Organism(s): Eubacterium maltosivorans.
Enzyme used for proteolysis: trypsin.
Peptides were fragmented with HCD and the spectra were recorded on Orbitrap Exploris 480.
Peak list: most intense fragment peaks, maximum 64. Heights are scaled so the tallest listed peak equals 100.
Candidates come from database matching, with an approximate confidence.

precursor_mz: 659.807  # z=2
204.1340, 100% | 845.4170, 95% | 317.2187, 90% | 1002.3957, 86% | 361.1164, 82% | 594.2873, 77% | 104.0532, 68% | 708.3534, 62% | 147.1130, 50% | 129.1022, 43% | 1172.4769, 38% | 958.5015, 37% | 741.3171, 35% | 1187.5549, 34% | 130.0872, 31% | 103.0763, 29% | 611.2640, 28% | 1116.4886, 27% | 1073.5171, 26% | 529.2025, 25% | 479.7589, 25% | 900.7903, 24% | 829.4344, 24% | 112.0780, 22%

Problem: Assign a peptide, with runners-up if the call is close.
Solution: MGGDIHEFDLGK
ID confidence: confident

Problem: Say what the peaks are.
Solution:
y1	147.11
y2	204.13
y3	317.22
y6	708.35
y7	845.42
y8	958.50
y8 2+	479.76
y9	1073.52
y11	1187.55
y11 2+	594.29
b4	361.12
b6	611.26
b9	1002.40
y1-H2O	129.10
y1-NH3	130.09
int(HEFD)	529.20
immonium M	104.05

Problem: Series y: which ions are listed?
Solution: y1, y2, y3, y6, y7, y8, y9 and y11.